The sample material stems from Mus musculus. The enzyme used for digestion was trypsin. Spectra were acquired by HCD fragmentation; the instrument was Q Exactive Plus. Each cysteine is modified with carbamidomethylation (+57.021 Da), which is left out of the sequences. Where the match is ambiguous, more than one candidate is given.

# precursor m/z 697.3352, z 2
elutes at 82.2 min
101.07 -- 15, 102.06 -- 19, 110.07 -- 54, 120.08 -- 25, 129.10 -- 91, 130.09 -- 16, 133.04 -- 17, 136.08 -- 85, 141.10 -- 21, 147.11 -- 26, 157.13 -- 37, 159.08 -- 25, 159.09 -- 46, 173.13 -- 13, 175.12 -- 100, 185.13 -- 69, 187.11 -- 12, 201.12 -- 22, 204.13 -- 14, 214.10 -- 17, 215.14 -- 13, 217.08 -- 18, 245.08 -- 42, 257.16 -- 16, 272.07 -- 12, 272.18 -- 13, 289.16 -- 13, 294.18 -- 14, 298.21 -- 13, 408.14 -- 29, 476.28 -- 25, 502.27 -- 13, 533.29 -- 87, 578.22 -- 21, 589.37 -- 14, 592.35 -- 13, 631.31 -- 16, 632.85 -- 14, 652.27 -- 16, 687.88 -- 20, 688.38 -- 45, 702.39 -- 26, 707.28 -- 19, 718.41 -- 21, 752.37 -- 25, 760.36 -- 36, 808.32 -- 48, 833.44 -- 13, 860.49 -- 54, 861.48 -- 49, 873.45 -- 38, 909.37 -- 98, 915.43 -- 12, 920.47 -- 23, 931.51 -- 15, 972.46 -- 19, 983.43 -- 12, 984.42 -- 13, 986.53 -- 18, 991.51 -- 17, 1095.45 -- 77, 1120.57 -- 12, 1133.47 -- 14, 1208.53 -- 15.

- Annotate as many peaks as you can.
  175.12: y1; 502.27: y4; 631.31: y5; 760.36: y6; 873.45: y7; 986.53: y8; 245.08: b2; 408.14: b3; 217.08: a2; 101.07: immonium Q; 102.06: immonium E; 136.08: immonium Y

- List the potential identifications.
  DEYLLEEAQQR
ID confidence: 0.98
Probably co-isolated: IAIWTTECENR (2+, m/z 696.83): 185.13: b2; 289.16: y2; 298.21: b3; 707.28: y5; 808.32: y6; 909.37: y7; 1095.45: y8; 1208.53: y9